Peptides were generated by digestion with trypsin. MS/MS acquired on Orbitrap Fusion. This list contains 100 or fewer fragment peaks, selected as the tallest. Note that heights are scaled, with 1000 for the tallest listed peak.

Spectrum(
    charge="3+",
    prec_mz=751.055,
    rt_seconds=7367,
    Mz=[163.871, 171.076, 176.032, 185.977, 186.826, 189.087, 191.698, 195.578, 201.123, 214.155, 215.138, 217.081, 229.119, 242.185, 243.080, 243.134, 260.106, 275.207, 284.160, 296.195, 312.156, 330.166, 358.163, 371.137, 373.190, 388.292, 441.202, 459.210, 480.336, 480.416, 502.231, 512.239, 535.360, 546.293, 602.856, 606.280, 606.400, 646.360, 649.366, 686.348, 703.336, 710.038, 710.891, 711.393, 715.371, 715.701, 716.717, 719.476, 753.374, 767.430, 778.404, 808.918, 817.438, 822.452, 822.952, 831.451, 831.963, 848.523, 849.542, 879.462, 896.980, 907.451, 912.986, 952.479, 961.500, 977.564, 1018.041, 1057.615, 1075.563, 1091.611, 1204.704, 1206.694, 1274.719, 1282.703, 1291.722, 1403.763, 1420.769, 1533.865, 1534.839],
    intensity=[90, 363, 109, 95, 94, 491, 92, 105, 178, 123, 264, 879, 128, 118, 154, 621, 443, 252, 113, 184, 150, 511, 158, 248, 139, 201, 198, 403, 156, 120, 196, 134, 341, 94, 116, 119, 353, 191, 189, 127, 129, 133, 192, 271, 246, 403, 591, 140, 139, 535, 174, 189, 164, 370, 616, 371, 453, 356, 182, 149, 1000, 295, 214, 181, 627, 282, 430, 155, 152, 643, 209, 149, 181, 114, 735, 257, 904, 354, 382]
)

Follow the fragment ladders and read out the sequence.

For the precursor at m/z 751.055 in charge state 3+, the neutral mass is 2250.143 Da.

y series, read from the C-terminus, beginning at water plus a proton (19.018):
y2 275.207: +256.189 = tentatively K + K
y3 388.292: +113.085 = L/I
y4 535.360: +147.068 = F
y5 606.400: +71.040 = A
y6 719.476: +113.076 = L/I
y7 848.523: +129.047 = E
y8 977.564: +129.041 = E
y9 1091.611: +114.047 = N
y10 1204.704: +113.093 = L/I
y11 1291.722: +87.018 = S
y12 1420.769: +129.047 = E
y13 1533.865: +113.096 = L/I
Last y -> MH+ (whole peptide): 717.29 = a gap that this step does not resolve

b ladder, starting at 1.007 for a proton, read from the N-terminus:
b2 217.081: +216.074 = maybe D + T, or E + S; order not shown
b3 330.166: +113.085 = L/I
b4 459.210: +129.044 = E

Given the precursor mass, the b ion at 459.210 and the y ion at 1533.865 break bonds that are 259.08 apart: maybe M + Q; order not shown

The steps fix [216.074 Da]LE[259.08 Da]LESLNEELAFL[256.189 Da], where a mass stands for residues that they leave open. L stands for leucine or isoleucine, which have the same mass.

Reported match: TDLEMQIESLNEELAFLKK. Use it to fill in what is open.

The gap of 216.074 is TD, calculated 216.075.
The gap of 259.08 is MQ, calculated 259.099.
The gap of 256.189 is KK, calculated 256.190.
The whole peptide comes to 2250.145 Da, against 2250.143 measured.

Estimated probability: 99%
Ion assignments:
| m/z | ion |
|---|---|
| 189.087 | a2+ |
| 201.123 | internal SL |
| 215.138 | internal LE-CO |
| 217.081 | b2+ |
| 229.119 | internal DL |
| 242.185 | internal LK |
| 243.134 | internal LE |
| 260.106 | internal MQ |
| 275.207 | y2+ |
| 312.156 | b3-H2O+ |
| 330.166 | b3+ |
| 358.163 | internal DLE |
| 373.190 | internal MQI |
| 388.292 | y3+ |
| 441.202 | b4-H2O+ |
| 459.210 | b4+ |
| 502.231 | internal LEMQ |
| 535.360 | y4+ |
| 602.856 | y10++ |
| 606.400 | y5+ |
| 646.360 | y11++ |
| 710.891 | y12++ |
| 711.393 | y12++ M+1 |
| 719.476 | y6+ |
| 767.430 | y13++ |
| 822.452 | y14-H2O++ |
| 822.952 | y14-NH3++ |
| 831.451 | y14++ |
| 848.523 | y7+ |
| 896.980 | y15++ |
| 952.479 | y16-H2O++ |
| 961.500 | y16++ |
| 977.564 | y8+ |
| 1018.041 | y17++ |
| 1075.563 | y18++ |
| 1091.611 | y9+ |
| 1204.704 | y10+ |
| 1274.719 | y11-NH3+ |
| 1291.722 | y11+ |
| 1403.763 | y12-NH3+ |
| 1420.769 | y12+ |
| 1533.865 | y13+ |